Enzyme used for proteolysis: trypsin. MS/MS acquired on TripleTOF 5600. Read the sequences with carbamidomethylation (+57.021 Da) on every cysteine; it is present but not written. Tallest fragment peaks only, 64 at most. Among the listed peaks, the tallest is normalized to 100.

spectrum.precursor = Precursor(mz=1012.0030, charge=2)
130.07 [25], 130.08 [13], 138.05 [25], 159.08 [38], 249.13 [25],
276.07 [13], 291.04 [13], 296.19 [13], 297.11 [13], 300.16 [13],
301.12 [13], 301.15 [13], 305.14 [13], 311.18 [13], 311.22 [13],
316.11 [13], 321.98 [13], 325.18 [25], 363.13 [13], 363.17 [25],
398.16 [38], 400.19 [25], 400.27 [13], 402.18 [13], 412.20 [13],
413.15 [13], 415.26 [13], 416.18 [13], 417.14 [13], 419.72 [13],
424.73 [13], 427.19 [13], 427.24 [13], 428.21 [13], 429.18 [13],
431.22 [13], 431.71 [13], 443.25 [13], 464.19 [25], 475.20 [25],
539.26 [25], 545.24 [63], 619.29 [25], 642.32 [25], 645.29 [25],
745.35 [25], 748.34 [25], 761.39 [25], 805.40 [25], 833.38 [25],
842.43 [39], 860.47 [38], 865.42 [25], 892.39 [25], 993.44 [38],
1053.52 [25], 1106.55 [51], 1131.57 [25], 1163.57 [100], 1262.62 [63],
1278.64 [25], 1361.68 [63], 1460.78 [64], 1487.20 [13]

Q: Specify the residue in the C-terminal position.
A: R, arginine.

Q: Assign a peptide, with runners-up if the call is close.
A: AENTFVVVGITSWGVGCAR
Certainty: firm

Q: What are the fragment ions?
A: y6 (619.29), y8 +SW (892.39), y9 +T (993.44), y10 +I (1106.55), y11 +G (1163.57), y12 +V (1262.62), y13 +V (1361.68), y14 +V (1460.78), b4 (416.18), b7 +FVV (761.39), b8 +V (860.47), b3-H2O (297.11), b5-H2O (545.24), b6-NH3 (645.29), b8-H2O (842.43), internal TF (249.13)

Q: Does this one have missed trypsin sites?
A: It has none.

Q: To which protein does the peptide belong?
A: Acrosin (ACR, P08001), residues 248 to 266; the same sequence is also encoded elsewhere (other genes: 10).

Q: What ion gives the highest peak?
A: That's y11 at m/z 1163.57, in other words the last 11 residues (GITSWGVGCAR), charge 1+.

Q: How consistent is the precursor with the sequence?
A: Calculated m/z: 1012.0069; error: -3.9 ppm.